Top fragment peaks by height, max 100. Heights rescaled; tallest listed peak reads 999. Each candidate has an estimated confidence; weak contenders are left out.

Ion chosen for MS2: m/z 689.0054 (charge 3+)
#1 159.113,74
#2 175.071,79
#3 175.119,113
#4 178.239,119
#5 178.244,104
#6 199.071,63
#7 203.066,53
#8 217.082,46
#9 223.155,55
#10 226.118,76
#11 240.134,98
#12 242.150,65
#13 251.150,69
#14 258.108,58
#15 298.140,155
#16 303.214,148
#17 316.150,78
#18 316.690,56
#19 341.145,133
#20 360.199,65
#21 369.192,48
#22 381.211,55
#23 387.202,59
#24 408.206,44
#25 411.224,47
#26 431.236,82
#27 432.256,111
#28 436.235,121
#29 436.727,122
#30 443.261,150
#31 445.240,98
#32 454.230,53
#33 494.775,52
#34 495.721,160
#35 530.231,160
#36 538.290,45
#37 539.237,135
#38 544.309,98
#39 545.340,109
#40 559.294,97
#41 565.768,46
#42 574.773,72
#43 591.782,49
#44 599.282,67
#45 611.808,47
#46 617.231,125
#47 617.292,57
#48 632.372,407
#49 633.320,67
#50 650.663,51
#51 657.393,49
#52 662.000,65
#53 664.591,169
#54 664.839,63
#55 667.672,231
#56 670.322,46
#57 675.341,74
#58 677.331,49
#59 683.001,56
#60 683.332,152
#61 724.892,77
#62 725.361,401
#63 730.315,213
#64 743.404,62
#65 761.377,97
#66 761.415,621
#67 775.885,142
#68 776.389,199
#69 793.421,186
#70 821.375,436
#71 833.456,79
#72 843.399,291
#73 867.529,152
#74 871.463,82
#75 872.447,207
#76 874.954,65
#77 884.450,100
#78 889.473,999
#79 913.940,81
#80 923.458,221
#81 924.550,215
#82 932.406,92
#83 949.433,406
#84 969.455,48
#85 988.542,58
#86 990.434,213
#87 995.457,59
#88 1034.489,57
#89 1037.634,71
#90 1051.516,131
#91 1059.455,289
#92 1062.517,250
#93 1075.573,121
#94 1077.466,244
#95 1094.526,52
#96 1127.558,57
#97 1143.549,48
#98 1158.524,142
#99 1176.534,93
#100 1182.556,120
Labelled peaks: y2+ at 303.21 | y3+ at 432.26 | y4+ at 545.34 | y5+ at 632.37 | y5++ at 316.69 | y6+ at 761.42 | y6++ at 381.21 | y7+ at 889.47 | y7++ at 445.24 | y8+ at 988.54 | y8++ at 494.78 | y9+ at 1075.57 | y9++ at 538.29 | y10++ at 611.81 | y12++ at 724.89 | y13++ at 793.42 | y14++ at 874.95 | y16+++ at 650.66 | b2+ at 203.07 | b5+ at 617.23 | b6+ at 730.32 | b7+ at 843.40 | b8+ at 990.43 | b8++ at 495.72 | b9+ at 1077.47 | b9++ at 539.24 | b10+ at 1176.53 | y6-H2O+ at 743.40 | y7-H2O+ at 871.46 | y7-NH3+ at 872.45 | y7-H2O++ at 436.24 | y7-NH3++ at 436.73 | y15-NH3++ at 923.46 | b9-H2O+ at 1059.46 | b9-H2O++ at 530.23 | b10-H2O+ at 1158.52 | a2+ at 175.07 | precursor-CH4SO+++ at 667.67 | precursor-H2O+++ at 683.00 | precursor-NH3+++ at 683.33 | int(ES-H2O) at 199.07 | int(ES) at 217.08 | int(HL-CO) at 223.16 | int(HL) at 251.15 | int(QE) at 258.11
Assignment: DSNYHLLM(+15.99)SVQESLERK (confidence 99%)
Molecular formula: C87H141N25O31S
Calculated mass: 2063.9946 Da
Error: -0.1 ppm
Intensity explained: 54%
Bond coverage: 15 of 16
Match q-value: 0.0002
Protein match: Glutamate dehydrogenase 1, mitochondrial (GLUD1, P00367)
Residues: 461-477
Species: Homo sapiens
Order not fixed by the main ion series: R16-K17

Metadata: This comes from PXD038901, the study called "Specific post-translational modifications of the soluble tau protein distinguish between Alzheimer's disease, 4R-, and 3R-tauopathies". Taxonomy: Homo sapiens. Sarkosyl fractionation of cortex; soluble tau immunoprecipitated (HJ8.7), insoluble pellet urea-solubilised; trypsin digestion; nanoLC C18, Orbitrap Fusion Lumos, DDA HCD for PTMs and SureQuant PRM with AQUA peptides for isoforms. The sample: material: post mortem brain cortex. Digestion was done with trypsin. Fragmentation was carried out by HCD, with Orbitrap Fusion Lumos as the instrument.